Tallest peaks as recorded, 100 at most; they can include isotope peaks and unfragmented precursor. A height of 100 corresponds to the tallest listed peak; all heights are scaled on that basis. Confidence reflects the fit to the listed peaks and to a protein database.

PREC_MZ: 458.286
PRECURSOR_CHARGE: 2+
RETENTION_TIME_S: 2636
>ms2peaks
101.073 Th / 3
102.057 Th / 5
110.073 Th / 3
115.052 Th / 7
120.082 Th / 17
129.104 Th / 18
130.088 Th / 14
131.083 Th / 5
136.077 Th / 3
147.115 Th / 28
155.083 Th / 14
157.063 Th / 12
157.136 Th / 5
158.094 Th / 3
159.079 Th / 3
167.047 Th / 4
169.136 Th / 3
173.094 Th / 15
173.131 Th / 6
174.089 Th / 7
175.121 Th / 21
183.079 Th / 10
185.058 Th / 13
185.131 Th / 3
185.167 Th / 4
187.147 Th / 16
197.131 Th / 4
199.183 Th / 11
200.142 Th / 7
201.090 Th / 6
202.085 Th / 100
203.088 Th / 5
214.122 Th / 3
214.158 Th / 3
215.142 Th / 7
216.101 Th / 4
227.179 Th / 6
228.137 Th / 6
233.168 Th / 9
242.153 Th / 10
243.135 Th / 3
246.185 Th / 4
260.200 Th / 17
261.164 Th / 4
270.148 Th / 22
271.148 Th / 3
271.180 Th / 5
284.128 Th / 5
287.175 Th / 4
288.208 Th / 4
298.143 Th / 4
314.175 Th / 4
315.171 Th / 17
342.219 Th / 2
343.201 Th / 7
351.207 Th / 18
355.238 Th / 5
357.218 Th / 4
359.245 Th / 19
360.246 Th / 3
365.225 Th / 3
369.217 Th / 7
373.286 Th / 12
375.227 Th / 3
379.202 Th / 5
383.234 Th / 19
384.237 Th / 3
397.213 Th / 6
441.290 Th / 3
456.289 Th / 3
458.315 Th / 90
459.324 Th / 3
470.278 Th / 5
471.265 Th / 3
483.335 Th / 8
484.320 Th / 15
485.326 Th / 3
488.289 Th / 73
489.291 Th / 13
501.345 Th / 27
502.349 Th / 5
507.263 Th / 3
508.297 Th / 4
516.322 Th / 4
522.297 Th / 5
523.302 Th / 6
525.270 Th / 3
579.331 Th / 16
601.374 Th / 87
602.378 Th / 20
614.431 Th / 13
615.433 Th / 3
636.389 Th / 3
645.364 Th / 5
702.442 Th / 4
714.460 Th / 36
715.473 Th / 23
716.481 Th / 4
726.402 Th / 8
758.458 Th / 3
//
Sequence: EATIQILK
Estimated probability: 0.99
Matched intensity: 20% | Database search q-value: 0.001 | Precursor neutral mass: 914.557 Da
What each peak is: [(101.07, "Q immonium"), (102.06, "a1+"), (129.10, "y1-H2O+"), (130.09, "y1-NH3+"), (147.12, "y1+"), (173.09, "a2+"), (183.08, "b2-H2O+"), (201.09, "b2+"), (260.20, "y2+"), (284.13, "b3-H2O+"), (343.20, "internal TIQ"), (355.24, "internal IQI"), (373.29, "y3+"), (397.21, "b4-H2O+"), (456.29, "internal TIQI"), (483.34, "y4-H2O+"), (484.32, "y4-NH3+"), (485.33, "y4-NH3+ 13C"), (501.35, "y4+"), (502.35, "y4+ 13C"), (525.27, "b5-H2O+"), (614.43, "y5+"), (615.43, "y5+ 13C")]

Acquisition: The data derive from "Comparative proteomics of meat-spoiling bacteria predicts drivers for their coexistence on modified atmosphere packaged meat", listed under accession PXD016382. Recorded for this sample: material: bacterial cells; medium: meat simulation medium; time: exponential growth phase. The digesting enzyme was trypsin. Spectra were acquired by HCD fragmentation; the instrument was Q Exactive HF-X.